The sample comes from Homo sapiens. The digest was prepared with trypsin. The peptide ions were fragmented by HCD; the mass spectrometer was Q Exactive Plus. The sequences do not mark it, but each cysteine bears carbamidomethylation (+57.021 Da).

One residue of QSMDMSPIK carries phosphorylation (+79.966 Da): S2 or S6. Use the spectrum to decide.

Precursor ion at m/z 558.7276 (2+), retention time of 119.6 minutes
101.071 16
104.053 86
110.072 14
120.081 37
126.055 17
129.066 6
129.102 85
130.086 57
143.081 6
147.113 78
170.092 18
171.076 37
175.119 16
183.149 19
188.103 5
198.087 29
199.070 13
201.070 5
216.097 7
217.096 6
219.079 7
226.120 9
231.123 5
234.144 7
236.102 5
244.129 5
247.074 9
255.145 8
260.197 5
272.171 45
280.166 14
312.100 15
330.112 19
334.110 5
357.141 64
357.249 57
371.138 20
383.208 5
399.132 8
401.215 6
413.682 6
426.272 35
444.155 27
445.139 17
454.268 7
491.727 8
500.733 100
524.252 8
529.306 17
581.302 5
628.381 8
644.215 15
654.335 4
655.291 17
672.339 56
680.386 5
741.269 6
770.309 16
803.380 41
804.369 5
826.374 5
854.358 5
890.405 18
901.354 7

Agreement with y4 at 524.252, y5 at 655.291 and y6 at 770.309 is found for S6 but not for S2. Localized to S6: QSMDMS[+79.9663]PIK.

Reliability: very strong
Matched peaks: {"a1": 101.07, "immonium M": 104.05, "y1-H2O": 129.10, "y1-NH3": 130.09, "y1": 147.11, "a2": 188.10, "b2-H2O": 198.09, "b2-NH3": 199.07, "internal SM-H2O": 201.07, "b2": 216.10, "internal SM": 219.08, "internal MD": 247.07, "y2": 260.20, "b3-NH3": 330.11, "y3": 357.25, "y4-H3PO4": 426.27, "b4-H2O": 444.16, "b4-NH3": 445.14, "y4": 524.25, "y5": 655.29, "y6-H3PO4": 672.34, "y6": 770.31, "y7-H3PO4": 803.38, "y8-H3PO4": 890.41, "y7": 901.35}